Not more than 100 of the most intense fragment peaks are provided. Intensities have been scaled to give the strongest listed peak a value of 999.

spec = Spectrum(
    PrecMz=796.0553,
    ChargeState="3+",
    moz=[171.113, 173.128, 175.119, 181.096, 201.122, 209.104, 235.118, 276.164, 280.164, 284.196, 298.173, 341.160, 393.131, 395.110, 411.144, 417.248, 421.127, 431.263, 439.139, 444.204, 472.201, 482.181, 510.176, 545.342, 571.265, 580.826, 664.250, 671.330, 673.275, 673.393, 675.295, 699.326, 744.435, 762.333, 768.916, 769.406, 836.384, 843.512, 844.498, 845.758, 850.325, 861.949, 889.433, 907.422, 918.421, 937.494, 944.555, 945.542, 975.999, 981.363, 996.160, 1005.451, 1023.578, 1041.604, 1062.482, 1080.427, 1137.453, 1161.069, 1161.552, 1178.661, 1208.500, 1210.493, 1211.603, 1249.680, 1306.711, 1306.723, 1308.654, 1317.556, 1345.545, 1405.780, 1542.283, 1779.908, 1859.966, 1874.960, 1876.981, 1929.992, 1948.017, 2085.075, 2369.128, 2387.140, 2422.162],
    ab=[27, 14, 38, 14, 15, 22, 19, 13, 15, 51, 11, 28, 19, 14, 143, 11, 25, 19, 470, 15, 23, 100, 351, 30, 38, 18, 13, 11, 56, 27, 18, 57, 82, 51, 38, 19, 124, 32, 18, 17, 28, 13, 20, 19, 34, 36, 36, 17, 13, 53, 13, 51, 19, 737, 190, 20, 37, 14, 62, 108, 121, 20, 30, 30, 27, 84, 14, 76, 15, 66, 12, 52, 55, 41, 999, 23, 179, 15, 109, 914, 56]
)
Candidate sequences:
  C(+39.99)GTHAPGWMVGAHPTVAQGLVTR [unlikely]
  C(+39.99)GTHAPGWMVGAHPTVAQGIVTR [unlikely]
Measured neutral mass: 2385.144 Da
Identified fragments under the best match: y18 at 1876.981, y10 at 1041.604, b4 at 439.139, b5 at 510.176, y19 at 1948.017, a4 at 411.144, b12 at 1208.500, y11 at 1178.661, b9-H2O++ at 482.181, y13 at 1306.723, y7 at 744.435, a13 at 1317.556, y14 at 1405.780, b13++ at 673.275, y18-NH3 at 1859.966, b9 at 981.363, y17 at 1779.908, y15++ at 768.916, y1 at 175.119, internal PGWMV at 571.265, b11 at 1137.453, y9 at 944.555, y8 at 843.512, y5 at 545.342, y12 at 1249.680, b8 at 850.325, internal PGW at 341.160, internal VA at 171.113, y6 at 673.393, b4-H2O at 421.127, internal PGWM at 472.201, y19-H2O at 1929.992, internal HA at 209.104, b10 at 1080.427, internal HP at 235.118, y10-H2O at 1023.578, y11-H2O++ at 580.826, internal TV at 201.122, b13 at 1345.545, internal PTV-H2O at 280.164, y20 at 2085.075, internal TV-CO at 173.128, y16++ at 861.949, y2 at 276.164, b7 at 664.250, internal PTV at 298.173

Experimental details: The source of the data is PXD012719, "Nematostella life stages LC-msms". The origin of the sample is Nematostella vectensis. Enzyme used for proteolysis: trypsin. Measurements were performed with Q Exactive as the instrument. Peaks come from MaxQuant's processed lists, in which most multiply charged fragments are given as 1+.